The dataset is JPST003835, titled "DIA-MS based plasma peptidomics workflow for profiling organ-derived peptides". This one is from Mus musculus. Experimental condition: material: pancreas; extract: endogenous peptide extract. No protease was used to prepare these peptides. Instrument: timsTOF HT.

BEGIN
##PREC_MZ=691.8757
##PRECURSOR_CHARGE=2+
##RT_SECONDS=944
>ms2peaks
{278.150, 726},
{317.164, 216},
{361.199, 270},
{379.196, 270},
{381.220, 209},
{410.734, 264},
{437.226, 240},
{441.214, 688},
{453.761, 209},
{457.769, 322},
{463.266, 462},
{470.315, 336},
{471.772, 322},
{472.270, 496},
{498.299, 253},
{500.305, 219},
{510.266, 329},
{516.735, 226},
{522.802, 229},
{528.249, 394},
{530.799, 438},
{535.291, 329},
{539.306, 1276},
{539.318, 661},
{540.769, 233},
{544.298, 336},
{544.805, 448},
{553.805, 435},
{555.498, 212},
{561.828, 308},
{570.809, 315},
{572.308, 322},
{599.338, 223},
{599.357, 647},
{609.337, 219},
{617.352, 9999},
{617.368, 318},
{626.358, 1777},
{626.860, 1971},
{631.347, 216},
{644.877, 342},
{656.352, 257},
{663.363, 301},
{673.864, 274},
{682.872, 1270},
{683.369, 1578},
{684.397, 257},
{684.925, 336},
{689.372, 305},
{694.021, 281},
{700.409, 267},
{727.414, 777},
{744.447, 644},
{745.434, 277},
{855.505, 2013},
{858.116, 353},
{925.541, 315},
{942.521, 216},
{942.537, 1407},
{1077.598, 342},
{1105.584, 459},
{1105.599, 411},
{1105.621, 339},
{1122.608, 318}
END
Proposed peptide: [Acetyl]-SIRVTQKSYKM
How sure: confident, 99%
PTMs: acetylation on the N-terminus; Molecular formula: C60H103N17O18S; Monoisotopic mass: 1381.7388 Da; Share of listed intensity explained: 58%; Protein: Keratin, type II cytoskeletal 8 (Krt8, P11679); Protein positions: 2-12; Residues whose order the peaks leave open: S1-I2, R3-V4
Fragment assignments: y2 = 278.150, internal-KSY = 379.196, b3-H2O = 381.220, y3 = 441.214, b8-NH3++ = 463.266, b8++ = 471.772, b4 = 498.299, y4 = 528.249, b9-H2O++ = 544.298, b9-H2O++ isotope = 544.805, y9++ = 570.809, b5 = 599.357, b10++ = 617.352, y5 = 656.352, precursor-H2O++ = 682.872, precursor-NH3++ = 683.369, b6 = 727.414, b7 = 855.505, b8 = 942.537, a9 = 1077.598, b9 = 1105.599, y9-H2O = 1122.608